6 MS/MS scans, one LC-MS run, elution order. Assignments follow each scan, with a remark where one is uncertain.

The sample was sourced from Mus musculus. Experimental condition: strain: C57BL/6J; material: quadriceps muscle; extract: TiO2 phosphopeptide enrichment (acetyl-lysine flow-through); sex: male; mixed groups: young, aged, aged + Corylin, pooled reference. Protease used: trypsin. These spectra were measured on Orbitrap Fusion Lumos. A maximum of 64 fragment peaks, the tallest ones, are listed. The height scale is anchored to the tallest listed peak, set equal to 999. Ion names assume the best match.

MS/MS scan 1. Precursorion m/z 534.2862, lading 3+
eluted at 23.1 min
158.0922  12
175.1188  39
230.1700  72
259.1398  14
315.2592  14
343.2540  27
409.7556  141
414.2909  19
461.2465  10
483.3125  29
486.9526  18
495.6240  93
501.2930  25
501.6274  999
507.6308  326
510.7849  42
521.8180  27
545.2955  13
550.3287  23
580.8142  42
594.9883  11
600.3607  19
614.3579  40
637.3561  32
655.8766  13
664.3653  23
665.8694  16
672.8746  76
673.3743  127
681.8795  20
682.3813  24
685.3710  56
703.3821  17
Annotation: y1 +R 175.1188; y4 +GQT 461.2465; y5 2+ +K[TMT6plex] 409.7556; y7 2+ +SD 510.7849; b1 +[TMT6plex]-L 343.2540; b2 +A 414.2909; y1-NH3 158.0922; y2-NH3 259.1398; y8-H3PO4 2+ 545.2955; y9-H3PO4 2+ 580.8142; b3-H3PO4 483.3125; b5-H3PO4 685.3710; b6-H3PO4 2+ 521.8180; b7-H3PO4 2+ 550.3287; b8-H3PO4 2+ 614.3579; a1 315.2592; precursor-H3PO4 3+ 501.6274; cleaved tag 230.1700
Peptide: [TMT6plex]-LAS[Phospho]SDK[TMT6plex]GQTR 95%
Mods: a TMT 6/10/11-plex tag on the N-terminus, phosphorylation on S3 and a TMT 6/10/11-plex tag on K6; From protein: Triadin (Trdn, E9Q9K5); Location: 503-512

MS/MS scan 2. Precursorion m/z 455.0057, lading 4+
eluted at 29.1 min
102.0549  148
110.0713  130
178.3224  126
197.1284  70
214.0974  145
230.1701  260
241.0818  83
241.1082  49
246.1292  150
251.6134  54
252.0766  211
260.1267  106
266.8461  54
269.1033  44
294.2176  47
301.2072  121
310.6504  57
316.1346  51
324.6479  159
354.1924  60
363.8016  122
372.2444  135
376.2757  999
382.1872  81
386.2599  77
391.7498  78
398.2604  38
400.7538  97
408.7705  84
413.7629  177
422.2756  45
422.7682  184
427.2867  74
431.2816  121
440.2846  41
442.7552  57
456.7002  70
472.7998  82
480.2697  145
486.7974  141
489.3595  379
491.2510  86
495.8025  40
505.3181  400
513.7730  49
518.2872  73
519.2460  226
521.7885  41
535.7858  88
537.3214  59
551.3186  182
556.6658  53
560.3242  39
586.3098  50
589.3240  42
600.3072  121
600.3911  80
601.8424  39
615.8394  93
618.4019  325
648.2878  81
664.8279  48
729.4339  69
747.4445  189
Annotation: y1 +K[TMT6plex] 376.2757; y2 +I 489.3595; y3 +E 618.4019; y4 +E 747.4445; b1 2+ +[TMT6plex]-K[TMT6plex] 294.2176; b5 2+ 535.7858; b6 2+ +E 600.3072; b7 2+ +E 664.8279; y3-H2O 600.3911; y4-H2O 729.4339; y6-NH3 2+ 480.2697; b3-H3PO4 2+ 372.2444; b4-H3PO4 2+ 422.7682; b5-H3PO4 2+ 486.7974; b6-H3PO4 2+ 551.3186; b7-H3PO4 2+ 615.8394; imm E 102.0549; cleaved tag 230.1701
Peptide: [TMT6plex]-K[TMT6plex]SS[Phospho]TQEEIK[TMT6plex] 70% or [TMT6plex]-K[TMT6plex]S[Phospho]STQEEIK[TMT6plex] 25%
From protein: Cofilin-2 (Cfl2, P45591); Location: 22-30

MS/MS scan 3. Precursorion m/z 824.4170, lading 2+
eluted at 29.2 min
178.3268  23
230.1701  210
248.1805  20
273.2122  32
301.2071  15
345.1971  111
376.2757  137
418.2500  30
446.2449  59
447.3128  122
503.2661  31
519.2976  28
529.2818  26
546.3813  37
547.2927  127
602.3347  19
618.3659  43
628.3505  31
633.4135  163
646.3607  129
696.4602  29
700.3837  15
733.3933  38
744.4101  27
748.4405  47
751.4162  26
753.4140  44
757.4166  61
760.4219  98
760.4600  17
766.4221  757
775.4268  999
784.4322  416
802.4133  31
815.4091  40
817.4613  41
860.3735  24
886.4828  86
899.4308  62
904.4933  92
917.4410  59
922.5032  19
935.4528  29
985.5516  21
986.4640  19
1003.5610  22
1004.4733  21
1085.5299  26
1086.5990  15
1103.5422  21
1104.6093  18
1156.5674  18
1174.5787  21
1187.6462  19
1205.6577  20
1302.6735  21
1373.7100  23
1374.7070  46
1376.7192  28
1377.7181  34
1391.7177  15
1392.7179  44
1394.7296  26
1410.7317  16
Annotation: y1 +K[TMT6plex] 376.2757; y2 +A 447.3128; y3 +V 546.3813; y4 +S 633.4135; y5 +D 748.4405; b1 +[TMT6plex]-D 345.1971; b2 +T 446.2449; b3 +T 547.2927; b4 +V 646.3607; b5 +S 733.3933; y6-H3PO4 817.4613; y7-H3PO4 904.4933; y8-H3PO4 1003.5610; y9-H3PO4 1104.6093; y10-H3PO4 1205.6577; b3-H2O 529.2818; b4-H2O 628.3505; b6-H3PO4 802.4133; b7-H3PO4 917.4410; b8-H3PO4 1004.4733; b9-H3PO4 1103.5422; b10-H3PO4 1174.5787; a2 418.2500; a3 519.2976; a4 618.3659; precursor-H3PO4 2+ 775.4268; precursor-H2O 2+ 815.4091; cleaved tag 230.1701
Peptide: [TMT6plex]-DTTVSS[Phospho]DSVAK[TMT6plex] 98%
Mods: a TMT 6/10/11-plex tag on the N-terminus, phosphorylation on S6 and a TMT 6/10/11-plex tag on K11; From protein: Titin (Ttn, A2ASS6); Location: 34649-34659

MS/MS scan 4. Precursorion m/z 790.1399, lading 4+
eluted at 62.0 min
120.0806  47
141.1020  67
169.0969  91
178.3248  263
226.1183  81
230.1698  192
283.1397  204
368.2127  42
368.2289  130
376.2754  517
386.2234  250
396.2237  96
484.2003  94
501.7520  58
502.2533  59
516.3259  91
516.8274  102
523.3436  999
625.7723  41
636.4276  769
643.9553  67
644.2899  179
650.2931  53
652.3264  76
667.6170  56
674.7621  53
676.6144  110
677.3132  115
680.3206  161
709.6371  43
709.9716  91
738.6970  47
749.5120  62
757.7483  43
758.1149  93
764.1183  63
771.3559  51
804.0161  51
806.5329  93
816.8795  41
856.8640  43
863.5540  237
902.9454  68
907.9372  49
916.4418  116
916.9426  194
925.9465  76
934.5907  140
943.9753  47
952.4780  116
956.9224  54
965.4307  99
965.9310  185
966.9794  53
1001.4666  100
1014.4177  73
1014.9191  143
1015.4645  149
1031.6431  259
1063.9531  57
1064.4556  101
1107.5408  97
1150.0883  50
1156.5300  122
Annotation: y1 +K[TMT6plex] 376.2754; y2 +F 523.3436; y3 +L 636.4276; y4 +I 749.5120; y5 +G 806.5329; y6 +G 863.5540; y7 +A 934.5907; y8 +P 1031.6431; y8 2+ 516.3259; b2 +[TMT6plex]-SS[Phospho] 484.2003; b4 +PV 680.3206; b12 2+ 856.8640; b15 2+ +GEE 1014.4177; b15 3+ 676.6144; b16 2+ +V 1063.9531; b16 3+ 709.6371; b2-H3PO4 386.2234; b6-NH3 916.4418; b7-H3PO4 2+ 501.7520; b15-H3PO4 2+ 965.4307; a4 652.3264; int(PA-CO) 141.1020; int(PA) 169.0969; int(PAG) 226.1183; int(PAGG) 283.1397; int(PAGGI) 396.2237; imm F 120.0806; cleaved tag 230.1698; b7-H3PO4 2+ isotope 502.2533; y8 2+ isotope 516.8274; b16 3+ isotope 709.9716; b15-H3PO4 2+ isotope 965.9310; b15 2+ isotope 1014.9191; b16 2+ isotope 1064.4556
Peptide: [TMT6plex]-SS[Phospho]PVPRS[Phospho]PDREDGEEVPAGGILFK[TMT6plex] 75% or [TMT6plex]-S[Phospho]SPVPRS[Phospho]PDREDGEEVPAGGILFK[TMT6plex] 20%
From protein: Synemin (Synm, Q70IV5); Location: 1043-1066

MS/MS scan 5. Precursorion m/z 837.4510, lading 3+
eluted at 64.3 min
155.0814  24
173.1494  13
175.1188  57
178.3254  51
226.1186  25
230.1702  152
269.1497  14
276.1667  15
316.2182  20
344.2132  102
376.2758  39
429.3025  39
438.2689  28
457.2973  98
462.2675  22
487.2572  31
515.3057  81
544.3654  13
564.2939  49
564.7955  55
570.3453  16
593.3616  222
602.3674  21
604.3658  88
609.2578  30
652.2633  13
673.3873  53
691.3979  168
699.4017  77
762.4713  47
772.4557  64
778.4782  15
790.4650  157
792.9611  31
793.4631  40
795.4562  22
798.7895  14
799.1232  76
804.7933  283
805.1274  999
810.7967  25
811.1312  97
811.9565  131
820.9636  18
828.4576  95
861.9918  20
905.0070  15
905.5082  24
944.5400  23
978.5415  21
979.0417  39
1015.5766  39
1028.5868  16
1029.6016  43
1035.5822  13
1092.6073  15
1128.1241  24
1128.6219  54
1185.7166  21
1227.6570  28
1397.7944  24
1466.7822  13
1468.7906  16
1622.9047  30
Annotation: y1 +R 175.1188; y2 +T 276.1667; y4 +SV 462.2675; b1 +[TMT6plex]-N 344.2132; b2 +L 457.2973; b3 +F 604.3658; b4 +S 691.3979; b5 +V 790.4650; b7 +PG 944.5400; b8 +A 1015.5766; b10 +PD 1227.6570; b11 2+ +K[TMT6plex] 792.9611; y8-H3PO4 828.4576; y9-H3PO4 1185.7166; y9-H3PO4 2+ 593.3616; y11-H3PO4 1397.7944; y11-H3PO4 2+ 699.4017; y14-H3PO4 1622.9047; y14-H3PO4 2+ 811.9565; y16-H3PO4 2+ 905.0070; y17-H3PO4 2+ 978.5415; b4-H2O 673.3873; b5-H2O 772.4557; a1 316.2182; a2 429.3025; a5 762.4713; precursor-H3PO4 3+ 804.7933; int(PG) 155.0814; int(PGA) 226.1186; int(PDK[TMT6plex]) 570.3453; int(PGAPDK[TMT6plex]) 795.4562; cleaved tag 230.1702; b11 2+ isotope 793.4631; y16-H3PO4 2+ isotope 905.5082; y17-H3PO4 2+ isotope 979.0417
Peptide: [TMT6plex]-NLFSVPGAPDK[TMT6plex]PTVS[Phospho]SVTR 65% or [TMT6plex]-NLFSVPGAPDK[TMT6plex]PT[Phospho]VSSVTR 30%
From protein: Titin (Ttn, A2ASS6); Location: 18101-18119

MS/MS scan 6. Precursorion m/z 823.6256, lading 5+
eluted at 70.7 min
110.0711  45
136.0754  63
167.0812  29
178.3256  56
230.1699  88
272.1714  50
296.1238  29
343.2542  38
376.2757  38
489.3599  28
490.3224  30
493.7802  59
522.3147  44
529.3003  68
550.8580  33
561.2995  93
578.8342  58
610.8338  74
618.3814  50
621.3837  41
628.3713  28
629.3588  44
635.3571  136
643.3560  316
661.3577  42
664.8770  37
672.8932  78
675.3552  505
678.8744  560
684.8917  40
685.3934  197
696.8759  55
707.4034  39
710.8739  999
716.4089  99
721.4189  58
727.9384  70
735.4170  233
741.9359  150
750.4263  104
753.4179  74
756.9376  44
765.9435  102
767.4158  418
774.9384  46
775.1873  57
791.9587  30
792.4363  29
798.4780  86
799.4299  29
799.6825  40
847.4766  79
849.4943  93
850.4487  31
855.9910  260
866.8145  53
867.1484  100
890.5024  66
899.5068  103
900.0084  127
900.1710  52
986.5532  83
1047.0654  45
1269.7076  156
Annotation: y2 +PR 272.1714; y4 +HL 522.3147; y5 +V 621.3837; y6 +E 750.4263; y7 +V 849.4943; y8 +H 986.5532; y8 2+ 493.7802; y11 +PSV 1269.7076; y11 2+ 635.3571; y12 2+ +V 684.8917; y14 2+ +SQ 792.4363; b1 +[TMT6plex]-L 343.2542; b2 +F 490.3224; b3 +Q 618.3814; b9 2+ 628.3713; b10 2+ +N 685.3934; b11 2+ +L 741.9359; b12 2+ +L 798.4780; b13 2+ +D 855.9910; b14 2+ +S 899.5068; b13-NH3 2+ 847.4766; b14-H2O 2+ 890.5024; b17-H3PO4 2+ 1047.0654; imm H 110.0711; cleaved tag 230.1699; b14 2+ isotope 900.0084
Peptide: [TMT6plex]-LFQPSRPSLNLLDSPES[Phospho]PQDSQVPSVHVEVHLPR 60% or [TMT6plex]-LFQPSRPSLNLLDS[Phospho]PESPQDSQVPSVHVEVHLPR 35%
From protein: Phosphorylase b kinase regulatory subunit alpha, skeletal muscle isoform (Phka1, P18826); Location: 723-756